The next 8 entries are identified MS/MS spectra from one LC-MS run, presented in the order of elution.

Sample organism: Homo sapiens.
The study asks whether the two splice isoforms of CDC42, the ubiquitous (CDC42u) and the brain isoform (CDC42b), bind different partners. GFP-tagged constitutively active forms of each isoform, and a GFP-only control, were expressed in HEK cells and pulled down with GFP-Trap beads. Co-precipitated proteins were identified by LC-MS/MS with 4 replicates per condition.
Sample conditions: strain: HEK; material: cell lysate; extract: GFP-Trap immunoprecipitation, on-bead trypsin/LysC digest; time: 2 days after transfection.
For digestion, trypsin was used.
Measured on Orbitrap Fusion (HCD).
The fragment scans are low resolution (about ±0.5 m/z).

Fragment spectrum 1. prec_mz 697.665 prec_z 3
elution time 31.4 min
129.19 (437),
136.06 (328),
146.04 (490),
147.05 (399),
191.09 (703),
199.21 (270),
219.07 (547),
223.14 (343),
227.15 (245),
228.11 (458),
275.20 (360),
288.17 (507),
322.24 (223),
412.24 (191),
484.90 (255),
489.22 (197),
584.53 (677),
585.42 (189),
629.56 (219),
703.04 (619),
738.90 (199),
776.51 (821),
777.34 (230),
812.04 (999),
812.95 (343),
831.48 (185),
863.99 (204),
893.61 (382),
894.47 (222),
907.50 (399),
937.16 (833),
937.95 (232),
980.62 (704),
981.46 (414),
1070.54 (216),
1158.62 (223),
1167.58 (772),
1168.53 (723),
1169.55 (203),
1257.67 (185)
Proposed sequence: MSSYAFFVQTCREEHKK (90%)
Identified fragments:
129.19 (437) = y1-H2O,
136.06 (328) = immonium Y,
146.04 (490) = unknown,
147.05 (399) = unknown,
191.09 (703) = a2,
199.21 (270) = unknown,
219.07 (547) = b2,
223.14 (343) = unknown,
227.15 (245) = unknown,
228.11 (458) = unknown,
275.20 (360) = y2,
288.17 (507) = b3-H2O,
322.24 (223) = unknown,
412.24 (191) = y3,
484.90 (255) = unknown,
489.22 (197) = unknown,
584.53 (677) = unknown,
585.42 (189) = unknown,
629.56 (219) = y10²⁺,
703.04 (619) = y11²⁺,
738.90 (199) = unknown,
776.51 (821) = y12²⁺,
777.34 (230) = unknown,
812.04 (999) = y13²⁺,
812.95 (343) = unknown,
831.48 (185) = b14-H2O²⁺,
863.99 (204) = unknown,
893.61 (382) = y14²⁺,
894.47 (222) = unknown,
907.50 (399) = unknown,
937.16 (833) = y15²⁺,
937.95 (232) = unknown,
980.62 (704) = y16²⁺,
981.46 (414) = unknown,
1070.54 (216) = unknown,
1158.62 (223) = y9,
1167.58 (772) = unknown,
1168.53 (723) = unknown,
1169.55 (203) = unknown,
1257.67 (185) = y10

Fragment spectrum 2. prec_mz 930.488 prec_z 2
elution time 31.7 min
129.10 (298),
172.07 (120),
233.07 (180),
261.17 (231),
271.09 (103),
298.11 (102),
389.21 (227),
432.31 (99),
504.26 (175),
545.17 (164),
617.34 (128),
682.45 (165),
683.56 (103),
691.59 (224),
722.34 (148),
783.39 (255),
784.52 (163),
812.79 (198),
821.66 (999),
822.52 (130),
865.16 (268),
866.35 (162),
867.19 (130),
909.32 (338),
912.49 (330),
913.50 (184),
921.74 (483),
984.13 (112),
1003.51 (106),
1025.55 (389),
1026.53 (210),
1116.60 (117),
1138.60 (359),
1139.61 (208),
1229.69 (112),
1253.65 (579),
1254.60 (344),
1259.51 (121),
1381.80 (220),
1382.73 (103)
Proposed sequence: MSPYKDILETHLREK (99%)
Modified residues: none | Backbone bonds with an ion: 11 of 14 | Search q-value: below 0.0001 | Residues the ladder does not order: P3-Y4, R13-K15
Identified fragments:
129.10 (298) = y1-H2O,
172.07 (120) = unknown,
233.07 (180) = unknown,
261.17 (231) = unknown,
271.09 (103) = unknown,
298.11 (102) = b3-H2O,
389.21 (227) = unknown,
432.31 (99) = y3,
504.26 (175) = y8-H2O²⁺,
545.17 (164) = y4,
617.34 (128) = unknown,
682.45 (165) = y5,
683.56 (103) = unknown,
691.59 (224) = y11²⁺,
722.34 (148) = b6,
783.39 (255) = y6,
784.52 (163) = y6+i,
812.79 (198) = unknown,
821.66 (999) = y13²⁺,
822.52 (130) = unknown,
865.16 (268) = y14²⁺,
866.35 (162) = unknown,
867.19 (130) = unknown,
909.32 (338) = unknown,
912.49 (330) = y7,
913.50 (184) = y7+i,
921.74 (483) = p-H2O²⁺,
984.13 (112) = unknown,
1003.51 (106) = unknown,
1025.55 (389) = y8,
1026.53 (210) = y8+i,
1116.60 (117) = unknown,
1138.60 (359) = y9,
1139.61 (208) = y9+i,
1229.69 (112) = unknown,
1253.65 (579) = y10,
1254.60 (344) = y10+i,
1259.51 (121) = unknown,
1381.80 (220) = y11,
1382.73 (103) = y11+i

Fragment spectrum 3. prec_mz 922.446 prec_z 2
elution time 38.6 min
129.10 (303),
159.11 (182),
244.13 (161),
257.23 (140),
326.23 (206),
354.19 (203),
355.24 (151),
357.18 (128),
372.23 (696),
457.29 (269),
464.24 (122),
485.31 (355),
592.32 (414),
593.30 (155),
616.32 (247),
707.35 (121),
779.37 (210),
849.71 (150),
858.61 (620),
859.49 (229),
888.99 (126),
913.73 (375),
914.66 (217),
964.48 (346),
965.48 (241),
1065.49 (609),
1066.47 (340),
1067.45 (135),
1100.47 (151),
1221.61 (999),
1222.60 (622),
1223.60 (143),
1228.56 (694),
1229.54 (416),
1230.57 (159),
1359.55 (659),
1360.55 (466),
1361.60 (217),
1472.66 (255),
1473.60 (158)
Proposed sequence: KGADIMYTGTVDCWRK (90%)
Identified fragments:
129.10 (303) = y1-H2O,
159.11 (182) = immonium W,
244.13 (161) = unknown,
257.23 (140) = b3,
326.23 (206) = unknown,
354.19 (203) = b4-H2O,
355.24 (151) = unknown,
357.18 (128) = unknown,
372.23 (696) = b4,
457.29 (269) = a5,
464.24 (122) = unknown,
485.31 (355) = b5,
592.32 (414) = y4,
593.30 (155) = y4+i,
616.32 (247) = b6,
707.35 (121) = y5,
779.37 (210) = b7,
849.71 (150) = unknown,
858.61 (620) = y15²⁺,
859.49 (229) = unknown,
888.99 (126) = unknown,
913.73 (375) = p-H2O²⁺,
914.66 (217) = unknown,
964.48 (346) = y8,
965.48 (241) = y8+i,
1065.49 (609) = y9,
1066.47 (340) = y9+i,
1067.45 (135) = unknown,
1100.47 (151) = unknown,
1221.61 (999) = unknown,
1222.60 (622) = unknown,
1223.60 (143) = unknown,
1228.56 (694) = y10,
1229.54 (416) = y10+i,
1230.57 (159) = unknown,
1359.55 (659) = y11,
1360.55 (466) = y11+i,
1361.60 (217) = unknown,
1472.66 (255) = y12,
1473.60 (158) = y12+i

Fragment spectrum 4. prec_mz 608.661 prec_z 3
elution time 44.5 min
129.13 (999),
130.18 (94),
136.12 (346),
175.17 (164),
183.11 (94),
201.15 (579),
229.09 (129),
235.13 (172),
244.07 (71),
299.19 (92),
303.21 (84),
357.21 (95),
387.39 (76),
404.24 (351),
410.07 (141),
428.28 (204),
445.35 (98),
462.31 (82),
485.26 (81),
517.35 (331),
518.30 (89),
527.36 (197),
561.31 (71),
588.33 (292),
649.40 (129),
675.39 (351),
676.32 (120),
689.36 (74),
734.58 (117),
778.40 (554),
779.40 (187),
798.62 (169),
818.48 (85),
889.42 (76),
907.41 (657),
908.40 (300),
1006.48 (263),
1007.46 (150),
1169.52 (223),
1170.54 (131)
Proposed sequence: DLKAVKYVECSALTQR (90%)
Identified fragments:
129.13 (999) = unknown,
130.18 (94) = unknown,
136.12 (346) = immonium Y,
175.17 (164) = y1,
183.11 (94) = unknown,
201.15 (579) = a2,
229.09 (129) = b2,
235.13 (172) = unknown,
244.07 (71) = unknown,
299.19 (92) = unknown,
303.21 (84) = y2,
357.21 (95) = b3,
387.39 (76) = y3-NH3,
404.24 (351) = y3,
410.07 (141) = b7²⁺,
428.28 (204) = b4,
445.35 (98) = y8-H2O²⁺,
462.31 (82) = unknown,
485.26 (81) = unknown,
517.35 (331) = y4,
518.30 (89) = y4+i,
527.36 (197) = b5,
561.31 (71) = unknown,
588.33 (292) = y5,
649.40 (129) = y11²⁺,
675.39 (351) = y6,
676.32 (120) = y6+i,
689.36 (74) = unknown,
734.58 (117) = y13²⁺,
778.40 (554) = y7,
779.40 (187) = y7+i,
798.62 (169) = y14²⁺,
818.48 (85) = b7,
889.42 (76) = y8-H2O,
907.41 (657) = y8,
908.40 (300) = y8+i,
1006.48 (263) = y9,
1007.46 (150) = y9+i,
1169.52 (223) = y10,
1170.54 (131) = y10+i

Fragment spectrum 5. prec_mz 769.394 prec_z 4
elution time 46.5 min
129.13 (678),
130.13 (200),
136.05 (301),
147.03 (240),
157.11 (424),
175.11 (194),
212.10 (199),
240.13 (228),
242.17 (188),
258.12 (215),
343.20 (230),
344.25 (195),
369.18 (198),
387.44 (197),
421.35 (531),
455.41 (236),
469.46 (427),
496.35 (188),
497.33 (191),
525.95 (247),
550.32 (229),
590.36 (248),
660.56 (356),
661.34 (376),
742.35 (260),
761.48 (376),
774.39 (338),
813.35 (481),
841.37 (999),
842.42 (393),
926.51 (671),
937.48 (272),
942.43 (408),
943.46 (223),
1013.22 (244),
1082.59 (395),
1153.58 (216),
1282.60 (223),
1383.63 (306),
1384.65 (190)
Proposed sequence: ALSDHHIYLEGTLLKPNMVTPGHACTQK (90%)
Identified fragments:
129.13 (678) = y1-H2O,
130.13 (200) = unknown,
136.05 (301) = immonium Y,
147.03 (240) = y1,
157.11 (424) = a2,
175.11 (194) = unknown,
212.10 (199) = unknown,
240.13 (228) = y4²⁺,
242.17 (188) = unknown,
258.12 (215) = y2-NH3,
343.20 (230) = unknown,
344.25 (195) = unknown,
369.18 (198) = b4-H2O,
387.44 (197) = unknown,
421.35 (531) = y8²⁺,
455.41 (236) = unknown,
469.46 (427) = b8²⁺,
496.35 (188) = unknown,
497.33 (191) = unknown,
525.95 (247) = b9²⁺,
550.32 (229) = y5,
590.36 (248) = b10²⁺,
660.56 (356) = unknown,
661.34 (376) = b6,
742.35 (260) = unknown,
761.48 (376) = unknown,
774.39 (338) = b7,
813.35 (481) = y15²⁺,
841.37 (999) = y8,
842.42 (393) = y8+i,
926.51 (671) = unknown,
937.48 (272) = b8,
942.43 (408) = y9,
943.46 (223) = y9+i,
1013.22 (244) = y19²⁺,
1082.59 (395) = unknown,
1153.58 (216) = unknown,
1282.60 (223) = unknown,
1383.63 (306) = y13,
1384.65 (190) = y13+i

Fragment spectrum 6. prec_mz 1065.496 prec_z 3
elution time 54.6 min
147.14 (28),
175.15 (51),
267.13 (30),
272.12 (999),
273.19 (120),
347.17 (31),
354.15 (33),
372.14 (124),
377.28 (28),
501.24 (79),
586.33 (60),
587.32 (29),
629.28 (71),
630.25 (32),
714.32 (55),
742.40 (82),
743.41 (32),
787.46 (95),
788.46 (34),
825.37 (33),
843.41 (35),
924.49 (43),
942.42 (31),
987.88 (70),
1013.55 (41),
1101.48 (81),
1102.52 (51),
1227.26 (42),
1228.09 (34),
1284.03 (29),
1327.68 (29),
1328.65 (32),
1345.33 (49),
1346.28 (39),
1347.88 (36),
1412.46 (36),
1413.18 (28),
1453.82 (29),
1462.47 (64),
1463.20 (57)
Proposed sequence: AYHEQLTVAEITNACFEPANQM[+15.9949]VKCDPR (90%)
Identified fragments:
147.14 (28) = unknown,
175.15 (51) = y1,
267.13 (30) = unknown,
272.12 (999) = y2,
273.19 (120) = unknown,
347.17 (31) = unknown,
354.15 (33) = b3-H2O,
372.14 (124) = b3,
377.28 (28) = unknown,
501.24 (79) = b4,
586.33 (60) = unknown,
587.32 (29) = unknown,
629.28 (71) = b5,
630.25 (32) = b5+i,
714.32 (55) = unknown,
742.40 (82) = b6,
743.41 (32) = b6+i,
787.46 (95) = unknown,
788.46 (34) = unknown,
825.37 (33) = b7-H2O,
843.41 (35) = b7,
924.49 (43) = b8-H2O,
942.42 (31) = b8,
987.88 (70) = unknown,
1013.55 (41) = b9,
1101.48 (81) = unknown,
1102.52 (51) = unknown,
1227.26 (42) = y22²⁺,
1228.09 (34) = unknown,
1284.03 (29) = unknown,
1327.68 (29) = unknown,
1328.65 (32) = unknown,
1345.33 (49) = unknown,
1346.28 (39) = unknown,
1347.88 (36) = y24²⁺,
1412.46 (36) = y25²⁺,
1413.18 (28) = unknown,
1453.82 (29) = unknown,
1462.47 (64) = b26²⁺,
1463.20 (57) = unknown

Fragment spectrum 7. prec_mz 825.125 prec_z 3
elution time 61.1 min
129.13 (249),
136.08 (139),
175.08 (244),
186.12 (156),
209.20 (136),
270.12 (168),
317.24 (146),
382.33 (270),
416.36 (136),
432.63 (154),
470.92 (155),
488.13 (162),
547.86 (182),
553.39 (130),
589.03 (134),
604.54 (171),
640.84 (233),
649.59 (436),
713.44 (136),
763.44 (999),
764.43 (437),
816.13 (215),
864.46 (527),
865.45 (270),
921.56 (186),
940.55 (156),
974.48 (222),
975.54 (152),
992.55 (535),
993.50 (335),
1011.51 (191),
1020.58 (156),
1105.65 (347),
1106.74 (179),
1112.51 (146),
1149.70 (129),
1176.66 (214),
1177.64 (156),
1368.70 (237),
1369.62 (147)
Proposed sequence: ITDRNLINATNAALQTPLHVAAR (99%)
Modified residues: none | Backbone bonds with an ion: 13 of 22 | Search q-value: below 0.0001 | Residues the ladder does not order: I1-L6, I7-N8, N11-A12, P17-L18
Identified fragments:
129.13 (249) = unknown,
136.08 (139) = unknown,
175.08 (244) = y1,
186.12 (156) = unknown,
209.20 (136) = unknown,
270.12 (168) = unknown,
317.24 (146) = y3,
382.33 (270) = y7²⁺,
416.36 (136) = y4,
432.63 (154) = unknown,
470.92 (155) = b8²⁺,
488.13 (162) = unknown,
547.86 (182) = unknown,
553.39 (130) = y5,
589.03 (134) = y11²⁺,
604.54 (171) = unknown,
640.84 (233) = b12-NH3²⁺ or b12-H2O²⁺,
649.59 (436) = b12²⁺,
713.44 (136) = b6,
763.44 (999) = y7,
764.43 (437) = y7+i,
816.13 (215) = unknown,
864.46 (527) = y8,
865.45 (270) = y8+i,
921.56 (186) = unknown,
940.55 (156) = b8,
974.48 (222) = y9-H2O,
975.54 (152) = unknown,
992.55 (535) = y9,
993.50 (335) = y9+i,
1011.51 (191) = b9,
1020.58 (156) = b19-H2O²⁺,
1105.65 (347) = y10,
1106.74 (179) = y10+i,
1112.51 (146) = b10,
1149.70 (129) = unknown,
1176.66 (214) = y11,
1177.64 (156) = y11+i,
1368.70 (237) = b13,
1369.62 (147) = b13+i

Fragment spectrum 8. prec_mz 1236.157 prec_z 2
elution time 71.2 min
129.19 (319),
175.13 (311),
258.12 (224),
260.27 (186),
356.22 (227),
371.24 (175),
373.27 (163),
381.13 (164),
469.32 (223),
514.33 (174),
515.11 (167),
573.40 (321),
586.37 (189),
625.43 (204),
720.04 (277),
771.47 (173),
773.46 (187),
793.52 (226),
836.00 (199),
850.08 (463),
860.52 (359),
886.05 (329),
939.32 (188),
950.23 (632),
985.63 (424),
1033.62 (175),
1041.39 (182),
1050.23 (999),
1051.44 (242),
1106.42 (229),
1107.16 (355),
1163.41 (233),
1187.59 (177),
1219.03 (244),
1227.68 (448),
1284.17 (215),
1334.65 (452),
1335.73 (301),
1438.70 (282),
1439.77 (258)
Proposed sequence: RFAHLLNQSQQDFLAEAELLK (90%)
Modified residues: none | Backbone bonds with an ion: 9 of 20 | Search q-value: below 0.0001 | Residues the ladder does not order: R1-L5, L6-D12, A15-E16
Identified fragments:
129.19 (319) = a1,
175.13 (311) = unknown,
258.12 (224) = unknown,
260.27 (186) = y2,
356.22 (227) = y3-NH3,
371.24 (175) = unknown,
373.27 (163) = y3,
381.13 (164) = unknown,
469.32 (223) = unknown,
514.33 (174) = unknown,
515.11 (167) = unknown,
573.40 (321) = y5,
586.37 (189) = unknown,
625.43 (204) = b5,
720.04 (277) = b12²⁺,
771.47 (173) = unknown,
773.46 (187) = y7,
793.52 (226) = b13²⁺,
836.00 (199) = unknown,
850.08 (463) = b14²⁺,
860.52 (359) = unknown,
886.05 (329) = unknown,
939.32 (188) = unknown,
950.23 (632) = b16²⁺,
985.63 (424) = b17²⁺,
1033.62 (175) = y9,
1041.39 (182) = unknown,
1050.23 (999) = b18²⁺,
1051.44 (242) = unknown,
1106.42 (229) = unknown,
1107.16 (355) = unknown,
1163.41 (233) = b20²⁺,
1187.59 (177) = unknown,
1219.03 (244) = unknown,
1227.68 (448) = unknown,
1284.17 (215) = unknown,
1334.65 (452) = unknown,
1335.73 (301) = unknown,
1438.70 (282) = b12,
1439.77 (258) = b12+i